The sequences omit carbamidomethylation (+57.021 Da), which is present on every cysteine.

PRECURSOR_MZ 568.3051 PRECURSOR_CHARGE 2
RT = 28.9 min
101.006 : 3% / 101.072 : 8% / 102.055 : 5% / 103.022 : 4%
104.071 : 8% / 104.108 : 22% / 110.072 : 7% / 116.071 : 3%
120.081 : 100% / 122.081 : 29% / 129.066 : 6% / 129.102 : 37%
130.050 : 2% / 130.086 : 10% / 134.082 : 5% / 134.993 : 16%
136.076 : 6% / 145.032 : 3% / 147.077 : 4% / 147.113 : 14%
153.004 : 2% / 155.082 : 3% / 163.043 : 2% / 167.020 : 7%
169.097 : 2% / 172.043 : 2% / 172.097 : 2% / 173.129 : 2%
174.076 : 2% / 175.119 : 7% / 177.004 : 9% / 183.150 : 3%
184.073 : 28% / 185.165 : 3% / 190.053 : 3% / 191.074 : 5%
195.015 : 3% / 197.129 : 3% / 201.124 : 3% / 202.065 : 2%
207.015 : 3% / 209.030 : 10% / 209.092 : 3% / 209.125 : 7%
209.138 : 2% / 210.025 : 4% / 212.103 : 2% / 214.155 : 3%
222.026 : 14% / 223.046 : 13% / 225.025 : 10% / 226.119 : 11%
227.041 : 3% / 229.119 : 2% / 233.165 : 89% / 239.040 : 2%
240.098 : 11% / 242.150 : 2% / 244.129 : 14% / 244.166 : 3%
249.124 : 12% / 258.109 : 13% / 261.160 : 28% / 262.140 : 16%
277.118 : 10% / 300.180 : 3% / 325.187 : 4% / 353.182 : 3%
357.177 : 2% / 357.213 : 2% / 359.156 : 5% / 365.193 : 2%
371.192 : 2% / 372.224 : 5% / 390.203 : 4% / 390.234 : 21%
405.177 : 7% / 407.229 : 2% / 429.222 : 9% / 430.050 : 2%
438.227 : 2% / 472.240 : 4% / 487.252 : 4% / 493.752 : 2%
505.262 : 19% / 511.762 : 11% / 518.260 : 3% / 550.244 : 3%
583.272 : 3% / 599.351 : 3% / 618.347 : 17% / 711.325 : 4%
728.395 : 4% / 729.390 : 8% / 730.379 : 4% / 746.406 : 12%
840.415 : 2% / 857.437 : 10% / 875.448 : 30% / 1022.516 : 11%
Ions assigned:
101.072 imm. Q
102.055 imm. E
120.081 imm. F
129.102 y1-H2O
130.086 y1-NH3
147.113 y1
201.124 int ID-CO
214.155 int QI-CO
229.119 int ID
233.165 a2
240.098 int EQ-H2O
242.150 int QI
244.129 y2-H2O
249.124 int FE-CO
258.109 int EQ
261.160 b2
262.140 y2
277.118 int FE
353.182 int EQI-H2O
357.177 int QID
357.213 int IDK
359.156 int DKD
365.193 y6-NH3 2+
371.192 int EQI
372.224 y3-H2O
390.203 b3
390.234 y3
405.177 int FEQ
429.222 b7-NH3 2+
438.227 y7 2+
472.240 int IDKD
487.252 y4-H2O
505.262 y4
511.762 y8 2+
518.260 b4
618.347 y5
728.395 y6-H2O
746.406 y6
857.437 b7-NH3
875.448 y7
1022.516 y8
Assignment: LFEQIDKDK, very strong
PTMs: none; Chemical formula: C51H82N12O17; Calculated mass: 1134.5921 Da; Error: +3.1 ppm; Share of listed intensity explained: 63%; Cleavages seen: 8 of 8; Order taken from the database: none

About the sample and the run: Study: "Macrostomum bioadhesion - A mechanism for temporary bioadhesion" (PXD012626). Species of origin: Macrostomum lignano. Recorded for this sample: strain: DV1. Digestion enzyme: trypsin. Instrument = Q Exactive; fragmentation = HCD.